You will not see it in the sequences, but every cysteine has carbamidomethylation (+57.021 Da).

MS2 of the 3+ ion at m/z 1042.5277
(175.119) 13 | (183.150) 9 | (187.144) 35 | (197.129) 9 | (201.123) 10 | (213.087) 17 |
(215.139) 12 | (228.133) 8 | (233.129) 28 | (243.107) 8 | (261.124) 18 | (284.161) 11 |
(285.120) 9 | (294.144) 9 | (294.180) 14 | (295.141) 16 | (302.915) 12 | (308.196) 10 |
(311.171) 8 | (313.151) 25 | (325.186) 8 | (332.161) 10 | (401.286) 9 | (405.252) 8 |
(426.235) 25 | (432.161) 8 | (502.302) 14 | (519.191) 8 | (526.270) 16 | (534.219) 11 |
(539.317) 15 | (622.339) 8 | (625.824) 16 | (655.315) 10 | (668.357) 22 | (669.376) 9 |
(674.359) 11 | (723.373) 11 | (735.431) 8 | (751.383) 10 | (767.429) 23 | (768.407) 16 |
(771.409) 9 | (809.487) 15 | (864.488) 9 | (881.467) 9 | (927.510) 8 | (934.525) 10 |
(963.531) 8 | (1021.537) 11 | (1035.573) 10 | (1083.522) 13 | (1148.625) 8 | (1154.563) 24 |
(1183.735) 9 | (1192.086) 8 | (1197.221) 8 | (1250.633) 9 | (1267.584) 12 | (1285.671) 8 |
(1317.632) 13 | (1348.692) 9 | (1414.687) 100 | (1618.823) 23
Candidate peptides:
  TIPSQILEVMGDQSLVPYASDLLETMFK, very likely
Elemental formula: C140H225N31O45S2
Error: -3.2 ppm
Explained intensity: 47%
Cleavages seen: 10 of 27
Neutral mass: 3124.561 Da
Interpreted peaks:
(175.119) 13 = none | (183.150) 9 = none | (187.144) 35 = a2 | (197.129) 9 = b2-H2O | (201.123) 10 = none | (213.087) 17 = none |
(215.139) 12 = b2 | (228.133) 8 = none | (233.129) 28 = none | (243.107) 8 = none | (261.124) 18 = none | (284.161) 11 = none |
(285.120) 9 = none | (294.144) 9 = none | (294.180) 14 = y2 | (295.141) 16 = PSQ-H2O internal | (302.915) 12 = none | (308.196) 10 = none |
(311.171) 8 = none | (313.151) 25 = PSQ internal | (325.186) 8 = none | (332.161) 10 = PYA internal | (401.286) 9 = none | (405.252) 8 = none |
(426.235) 25 = IPSQ internal | (432.161) 8 = none | (502.302) 14 = none | (519.191) 8 = none | (526.270) 16 = y4 | (534.219) 11 = PYASD internal |
(539.317) 15 = PSQIL internal | (622.339) 8 = none | (625.824) 16 = none | (655.315) 10 = y5 | (668.357) 22 = PSQILE internal | (669.376) 9 = none |
(674.359) 11 = none | (723.373) 11 = none | (735.431) 8 = b7-H2O | (751.383) 10 = y6-NH3 | (767.429) 23 = none | (768.407) 16 = y6 |
(771.409) 9 = none | (809.487) 15 = none | (864.488) 9 = b8-H2O | (881.467) 9 = y7 | (927.510) 8 = none | (934.525) 10 = none |
(963.531) 8 = none | (1021.537) 11 = none | (1035.573) 10 = none | (1083.522) 13 = y9 | (1148.625) 8 = none | (1154.563) 24 = y10 |
(1183.735) 9 = none | (1192.086) 8 = none | (1197.221) 8 = none | (1250.633) 9 = none | (1267.584) 12 = none | (1285.671) 8 = none |
(1317.632) 13 = y11 | (1348.692) 9 = none | (1414.687) 100 = y12 | (1618.823) 23 = none

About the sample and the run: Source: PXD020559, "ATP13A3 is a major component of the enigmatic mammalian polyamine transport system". The sample is from Cricetulus griseus. The sample: strain: CHO cells; material: cells; extract: membrane fraction. The protease here was trypsin. MS instrument: Q Exactive HF. Charge deconvolution was applied to those fragments whose charge was readable.